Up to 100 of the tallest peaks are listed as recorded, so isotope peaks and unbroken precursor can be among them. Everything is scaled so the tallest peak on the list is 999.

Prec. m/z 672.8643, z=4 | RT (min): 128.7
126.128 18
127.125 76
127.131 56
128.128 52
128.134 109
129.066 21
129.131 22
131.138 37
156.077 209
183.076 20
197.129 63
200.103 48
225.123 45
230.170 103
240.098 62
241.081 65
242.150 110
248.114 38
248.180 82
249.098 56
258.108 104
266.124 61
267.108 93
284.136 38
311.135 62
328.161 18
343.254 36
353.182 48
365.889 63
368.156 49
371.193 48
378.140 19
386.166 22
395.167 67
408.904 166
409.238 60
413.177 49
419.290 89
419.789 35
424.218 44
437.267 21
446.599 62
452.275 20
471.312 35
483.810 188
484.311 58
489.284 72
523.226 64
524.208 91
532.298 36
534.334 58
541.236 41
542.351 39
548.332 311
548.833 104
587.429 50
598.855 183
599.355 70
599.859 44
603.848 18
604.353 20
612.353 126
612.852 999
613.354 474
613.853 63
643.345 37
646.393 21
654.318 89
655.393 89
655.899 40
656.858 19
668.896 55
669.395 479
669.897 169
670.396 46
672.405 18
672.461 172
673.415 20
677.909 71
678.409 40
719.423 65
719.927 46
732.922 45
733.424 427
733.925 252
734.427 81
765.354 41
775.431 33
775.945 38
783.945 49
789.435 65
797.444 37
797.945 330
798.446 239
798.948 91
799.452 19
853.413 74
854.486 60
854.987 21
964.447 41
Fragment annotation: 156.077 -> y1, 284.136 -> y2, 413.177 -> y3, 541.236 -> y4, 654.318 -> y5, 853.413 -> y7, 587.429 -> b1, 419.290 -> b3^2+, 483.810 -> b4^2+, 548.332 -> b5^2+, 365.889 -> b5^3+, 612.852 -> b6^2+, 408.904 -> b6^3+, 669.395 -> b7^2+, 446.599 -> b7^3+, 733.424 -> b8^2+, 489.284 -> b8^3+, 797.945 -> b9^2+, 532.298 -> b9^3+, 854.486 -> b10^2+, 266.124 -> y2-H2O, 267.108 -> y2-NH3, 395.167 -> y3-H2O, 523.226 -> y4-H2O, 524.208 -> y4-NH3, 765.354 -> y6-NH3, 964.447 -> y8-NH3, 603.848 -> b6-H2O^2+, 789.435 -> b9-NH3^2+, 200.103 -> internal QA, 240.098 -> internal QE-H2O, 242.150 -> internal IQ, 258.108 -> internal QE, 328.161 -> internal QAQ, 353.182 -> internal EIQ-H2O, 368.156 -> internal QEQ-H2O, 371.193 -> internal EIQ, 386.166 -> internal QEQ, 230.170 -> whole tag, 126.128 -> reporter ion, 127.125 -> reporter ion, 127.131 -> reporter ion, 128.128 -> reporter ion, 128.134 -> reporter ion, 129.131 -> reporter ion, 131.138 -> reporter ion, 409.238 -> b6^3+ M+1, 419.789 -> b3^2+ M+1, 484.311 -> b4^2+ M+1, 548.833 -> b5^2+ M+1, 604.353 -> b6-H2O^2+ M+1, 613.354 -> b6^2+ M+1, 613.853 -> b6^2+ M+2, 669.897 -> b7^2+ M+1, 670.396 -> b7^2+ M+2, 733.925 -> b8^2+ M+1, 734.427 -> b8^2+ M+2, 798.446 -> b9^2+ M+1, 798.948 -> b9^2+ M+2, 799.452 -> b9^2+ M+3, 854.987 -> b10^2+ M+1
Peptide matches:
#1 [TMT6plex]-K[TMT6plex]LHEEEIQELQAQIQEQH, 99%
Modifications: a TMT 6/10/11-plex tag on the N-terminus and a TMT 6/10/11-plex tag on K1
Calculated mass: 2687.4284 Da
Precursor error: -0.1 ppm
Cleavages seen: 15 of 17
From protein: Vimentin (VIM, P08670)
Position in protein: 236-253
Protein's organism: Homo sapiens
Termini: one end was not made by the enzyme
Residues whose order the peaks leave open: L2-H3, A12-Q13

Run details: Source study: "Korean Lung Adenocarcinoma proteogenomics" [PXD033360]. The biological source of the sample is Homo sapiens. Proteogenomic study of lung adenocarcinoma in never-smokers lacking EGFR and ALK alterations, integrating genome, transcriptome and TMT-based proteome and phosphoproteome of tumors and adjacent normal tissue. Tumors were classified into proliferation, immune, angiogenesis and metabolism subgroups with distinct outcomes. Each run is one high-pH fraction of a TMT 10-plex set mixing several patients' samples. Experimental condition: material: lung tissue; clinical group: never-smoker lung adenocarcinoma without EGFR or ALK alteration; extract: tryptic peptides, high-pH reversed-phase fraction, global proteome; fraction: 3. Digested with trypsin. The peptide ions were fragmented by HCD; the mass spectrometer was Q Exactive.